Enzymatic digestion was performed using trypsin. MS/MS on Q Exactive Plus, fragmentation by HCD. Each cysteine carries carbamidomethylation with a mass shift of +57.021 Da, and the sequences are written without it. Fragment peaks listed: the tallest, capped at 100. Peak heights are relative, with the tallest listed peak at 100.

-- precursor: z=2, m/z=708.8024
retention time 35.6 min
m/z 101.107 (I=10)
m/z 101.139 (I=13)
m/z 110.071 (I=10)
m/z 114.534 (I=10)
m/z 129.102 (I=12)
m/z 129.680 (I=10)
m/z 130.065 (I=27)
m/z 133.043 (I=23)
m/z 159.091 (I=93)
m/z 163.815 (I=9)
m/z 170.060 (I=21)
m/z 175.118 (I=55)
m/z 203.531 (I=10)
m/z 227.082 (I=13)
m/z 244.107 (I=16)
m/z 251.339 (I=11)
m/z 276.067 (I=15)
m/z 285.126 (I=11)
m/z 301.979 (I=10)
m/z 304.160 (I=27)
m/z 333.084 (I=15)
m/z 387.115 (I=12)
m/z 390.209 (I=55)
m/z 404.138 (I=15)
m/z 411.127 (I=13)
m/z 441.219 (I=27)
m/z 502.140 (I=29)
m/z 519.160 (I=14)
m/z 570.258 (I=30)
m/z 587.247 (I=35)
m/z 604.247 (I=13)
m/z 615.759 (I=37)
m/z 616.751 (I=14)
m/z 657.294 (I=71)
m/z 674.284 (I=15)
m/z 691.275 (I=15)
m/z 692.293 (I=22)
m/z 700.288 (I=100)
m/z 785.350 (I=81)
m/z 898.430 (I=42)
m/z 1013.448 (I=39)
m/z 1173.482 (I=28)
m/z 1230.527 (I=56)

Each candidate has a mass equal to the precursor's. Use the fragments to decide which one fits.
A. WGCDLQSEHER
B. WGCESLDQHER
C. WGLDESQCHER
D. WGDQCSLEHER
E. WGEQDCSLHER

Option A, WGCDLQSEHER.

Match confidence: 0.99
Assignments: 110.071: imm H; 133.043: imm C(cam); 159.091: imm W; 175.118: y1; 244.107: b2; 304.160: y2; 333.084: int. GCD; 404.138: b3; 441.219: y3; 519.160: b4; 570.258: y4; 587.247: y9^2; 615.759: y10^2; 657.294: y5; 700.288: precursor-NH3^2; 785.350: y6; 898.430: y7; 1013.448: y8; 1173.482: y9; 1230.527: y10